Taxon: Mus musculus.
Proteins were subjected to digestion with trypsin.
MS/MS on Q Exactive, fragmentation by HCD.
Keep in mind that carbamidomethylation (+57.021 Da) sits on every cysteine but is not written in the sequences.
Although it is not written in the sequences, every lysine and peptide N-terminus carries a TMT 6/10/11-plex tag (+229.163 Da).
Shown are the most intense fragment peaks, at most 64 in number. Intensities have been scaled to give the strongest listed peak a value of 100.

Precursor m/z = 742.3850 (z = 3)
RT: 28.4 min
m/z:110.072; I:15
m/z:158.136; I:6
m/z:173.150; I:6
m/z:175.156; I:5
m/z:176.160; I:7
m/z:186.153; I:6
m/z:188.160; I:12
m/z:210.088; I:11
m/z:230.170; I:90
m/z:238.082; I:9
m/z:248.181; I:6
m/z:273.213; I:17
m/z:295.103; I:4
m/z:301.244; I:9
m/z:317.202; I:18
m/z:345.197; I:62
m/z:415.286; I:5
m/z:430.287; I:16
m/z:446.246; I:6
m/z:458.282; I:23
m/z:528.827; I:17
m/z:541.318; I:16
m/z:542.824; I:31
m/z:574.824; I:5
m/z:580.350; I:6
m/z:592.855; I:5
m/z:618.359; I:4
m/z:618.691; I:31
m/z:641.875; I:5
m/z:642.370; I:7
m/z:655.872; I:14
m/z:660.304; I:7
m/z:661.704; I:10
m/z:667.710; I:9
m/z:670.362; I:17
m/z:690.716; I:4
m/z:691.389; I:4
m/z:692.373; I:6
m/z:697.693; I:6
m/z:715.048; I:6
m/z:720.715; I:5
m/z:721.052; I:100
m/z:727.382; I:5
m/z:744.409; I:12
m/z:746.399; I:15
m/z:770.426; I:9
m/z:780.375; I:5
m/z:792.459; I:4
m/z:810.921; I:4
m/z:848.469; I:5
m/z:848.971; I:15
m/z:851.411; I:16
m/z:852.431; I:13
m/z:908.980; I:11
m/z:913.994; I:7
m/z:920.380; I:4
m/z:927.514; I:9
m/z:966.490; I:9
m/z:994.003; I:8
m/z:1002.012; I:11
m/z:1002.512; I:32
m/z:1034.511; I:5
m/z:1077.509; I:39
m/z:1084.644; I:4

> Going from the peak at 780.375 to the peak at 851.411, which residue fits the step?
The observed gap, 71.036, agrees with the residue mass of alanine (A), 71.037.

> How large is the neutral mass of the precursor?
2224.133 Da, i.e. (m/z − 1.00728) × 3.

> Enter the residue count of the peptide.
Residues: 13.

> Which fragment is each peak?
y4 = 780.375 | y5 +A = 851.411 | y7 +PE = 1077.509 | y9++ +GK = 746.399 | y10++ +E = 810.921 | b1 +D = 345.197 | b2 +L = 458.282 | b6++ = 574.824 | b3-CH4SO = 541.318 | b4-CH4SO = 670.362 | b5-CH4SO = 727.382 | b6-CH4SO = 1084.644 | a1 = 317.202 | a2 = 430.287 | parent-CH4SO+++ = 721.052 | int PEAKD = 770.426 | whole tag = 230.170

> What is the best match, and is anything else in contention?
DLM(+15.99)EGKPEAKDEC (prob. 99%)

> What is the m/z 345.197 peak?
The peak at m/z 345.197 is assigned to b1, which represents the first residue (D), charge 1+.